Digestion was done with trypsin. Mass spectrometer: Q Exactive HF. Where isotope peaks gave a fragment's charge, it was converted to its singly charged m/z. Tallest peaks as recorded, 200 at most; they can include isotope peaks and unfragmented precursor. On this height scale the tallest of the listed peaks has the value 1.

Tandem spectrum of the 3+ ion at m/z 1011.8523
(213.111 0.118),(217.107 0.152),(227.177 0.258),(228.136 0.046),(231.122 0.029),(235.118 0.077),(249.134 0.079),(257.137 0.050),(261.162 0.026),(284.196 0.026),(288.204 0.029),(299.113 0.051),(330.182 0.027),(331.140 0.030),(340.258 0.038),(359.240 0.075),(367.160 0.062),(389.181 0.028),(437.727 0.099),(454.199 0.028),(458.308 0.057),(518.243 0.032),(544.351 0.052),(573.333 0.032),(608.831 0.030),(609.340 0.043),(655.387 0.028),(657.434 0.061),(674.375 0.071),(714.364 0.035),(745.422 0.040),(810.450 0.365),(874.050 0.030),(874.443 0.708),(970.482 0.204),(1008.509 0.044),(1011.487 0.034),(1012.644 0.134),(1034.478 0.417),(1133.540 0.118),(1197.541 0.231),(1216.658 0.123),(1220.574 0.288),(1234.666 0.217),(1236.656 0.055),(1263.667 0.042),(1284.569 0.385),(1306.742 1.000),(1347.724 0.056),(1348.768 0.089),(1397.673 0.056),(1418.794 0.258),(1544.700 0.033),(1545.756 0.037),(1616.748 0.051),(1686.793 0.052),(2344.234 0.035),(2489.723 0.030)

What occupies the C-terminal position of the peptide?
Arginine, symbol R.

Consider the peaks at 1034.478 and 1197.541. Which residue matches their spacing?
The spacing comes out at 163.063. That corresponds to tyrosine (Y), residue mass 163.063.

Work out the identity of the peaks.
ion	m/z
y_2	288.204
y_3	359.240
y_4	458.308
y_5	573.333
y_8	874.443
y_8^2	437.727
y_9	1034.478
y_10	1197.541
y_11	1284.569
y_12	1397.673
y_13	1544.700
y_15	1686.793
b_2	227.177
b_3	340.258
b_5	544.351
b_6	657.434
b_11	1234.666
b_13	1418.794
y_8-CH4SO	810.450
y_9-CH4SO	970.482
y_10-CH4SO	1133.540
y_11-CH4SO	1220.574
b_11-H2O	1216.658
int IF	261.162
int VAL	284.196

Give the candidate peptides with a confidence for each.
ILIFGLFEETALAAFLSYC[Carbamidomethyl]PGM[Oxidation]DVALR (very high)

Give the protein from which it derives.
Sodium/potassium-transporting ATPase subunit alpha (atp1a1a.1, Q9DGL6), residues 958 to 984; number of other genes with the same peptide: 4.